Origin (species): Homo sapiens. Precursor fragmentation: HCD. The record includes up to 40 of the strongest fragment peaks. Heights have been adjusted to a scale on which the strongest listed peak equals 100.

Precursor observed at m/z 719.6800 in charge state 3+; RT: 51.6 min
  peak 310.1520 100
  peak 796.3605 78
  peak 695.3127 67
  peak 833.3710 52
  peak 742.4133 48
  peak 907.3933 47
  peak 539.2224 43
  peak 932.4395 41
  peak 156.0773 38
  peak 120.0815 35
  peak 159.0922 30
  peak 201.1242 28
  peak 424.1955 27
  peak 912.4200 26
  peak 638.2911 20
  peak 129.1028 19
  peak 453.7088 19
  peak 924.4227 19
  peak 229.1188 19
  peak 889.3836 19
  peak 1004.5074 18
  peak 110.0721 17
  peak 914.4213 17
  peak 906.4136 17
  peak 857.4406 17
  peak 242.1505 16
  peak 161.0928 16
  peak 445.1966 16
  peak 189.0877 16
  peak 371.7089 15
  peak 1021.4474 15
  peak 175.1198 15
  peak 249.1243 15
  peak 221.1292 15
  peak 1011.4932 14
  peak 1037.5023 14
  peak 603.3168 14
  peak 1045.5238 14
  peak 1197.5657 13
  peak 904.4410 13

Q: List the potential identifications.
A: STPSGFTLDDVIQTGVDNPGH
Estimated probability: 90%

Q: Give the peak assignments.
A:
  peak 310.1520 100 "y3"
  peak 796.3605 78 "y8"
  peak 695.3127 67 "y7"
  peak 833.3710 52 "unassigned"
  peak 742.4133 48 "unassigned"
  peak 907.3933 47 "y9-NH3"
  peak 539.2224 43 "y5"
  peak 932.4395 41 "unassigned"
  peak 156.0773 38 "y1"
  peak 120.0815 35 "F immonium"
  peak 159.0922 30 "unassigned"
  peak 201.1242 28 "int. LD-CO"
  peak 424.1955 27 "y4"
  peak 912.4200 26 "unassigned"
  peak 638.2911 20 "y6"
  peak 129.1028 19 "unassigned"
  peak 453.7088 19 "y9-H2O 2+"
  peak 924.4227 19 "y9"
  peak 229.1188 19 "int. LD"
  peak 889.3836 19 "unassigned"
  peak 1004.5074 18 "unassigned"
  peak 110.0721 17 "H immonium"
  peak 914.4213 17 "unassigned"
  peak 906.4136 17 "unassigned"
  peak 857.4406 17 "unassigned"
  peak 242.1505 16 "int. IQ"
  peak 161.0928 16 "a2"
  peak 445.1966 16 "int. TLDD"
  peak 189.0877 16 "b2"
  peak 371.7089 15 "unassigned"
  peak 1021.4474 15 "b10"
  peak 175.1198 15 "unassigned"
  peak 249.1243 15 "int. FT"
  peak 221.1292 15 "int. FT-CO"
  peak 1011.4932 14 "unassigned"
  peak 1037.5023 14 "y10"
  peak 603.3168 14 "int. PSGFTL"
  peak 1045.5238 14 "unassigned"
  peak 1197.5657 13 "unassigned"
  peak 904.4410 13 "unassigned"

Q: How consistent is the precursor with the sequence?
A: The deviation from the calculated m/z of 719.6747 is +7.4 ppm.